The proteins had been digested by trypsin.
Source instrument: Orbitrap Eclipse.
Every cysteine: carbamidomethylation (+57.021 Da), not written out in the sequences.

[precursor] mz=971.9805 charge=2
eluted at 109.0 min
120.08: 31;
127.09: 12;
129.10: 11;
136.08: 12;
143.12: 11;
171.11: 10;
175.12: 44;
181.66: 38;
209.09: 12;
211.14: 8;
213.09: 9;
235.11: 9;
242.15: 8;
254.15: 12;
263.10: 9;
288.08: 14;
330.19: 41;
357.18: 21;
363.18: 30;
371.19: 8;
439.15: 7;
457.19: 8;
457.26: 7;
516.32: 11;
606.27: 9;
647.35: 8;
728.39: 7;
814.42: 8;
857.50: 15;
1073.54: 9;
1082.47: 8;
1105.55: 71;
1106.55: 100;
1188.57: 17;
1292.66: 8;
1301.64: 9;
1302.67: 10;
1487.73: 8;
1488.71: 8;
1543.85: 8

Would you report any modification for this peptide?
No, none.

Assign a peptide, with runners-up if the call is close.
#1 AVADVWLDNSGSPEDLVR (98%)

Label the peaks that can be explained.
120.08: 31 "n/a";
127.09: 12 "n/a";
129.10: 11 "n/a";
136.08: 12 "n/a";
143.12: 11 "a2+";
171.11: 10 "b2+";
175.12: 44 "y1+";
181.66: 38 "n/a";
209.09: 12 "n/a";
211.14: 8 "n/a";
213.09: 9 "n/a";
235.11: 9 "n/a";
242.15: 8 "b3+";
254.15: 12 "n/a";
263.10: 9 "n/a";
288.08: 14 "n/a";
330.19: 41 "n/a";
357.18: 21 "b4+";
363.18: 30 "n/a";
371.19: 8 "n/a";
439.15: 7 "n/a";
457.19: 8 "n/a";
457.26: 7 "n/a";
516.32: 11 "n/a";
606.27: 9 "n/a";
647.35: 8 "n/a";
728.39: 7 "y6+";
814.42: 8 "n/a";
857.50: 15 "n/a";
1073.54: 9 "y10+";
1082.47: 8 "n/a";
1105.55: 71 "n/a";
1106.55: 100 "n/a";
1188.57: 17 "y11+";
1292.66: 8 "n/a";
1301.64: 9 "y12+";
1302.67: 10 "n/a";
1487.73: 8 "y13+";
1488.71: 8 "n/a";
1543.85: 8 "n/a"
Likely interfering peptide: GDDFDTSVPGVFVAGDMGR/2 at m/z 971.44, with b3+ 288.08, y3+ 363.18, y6+ 606.27, y11+ 1105.55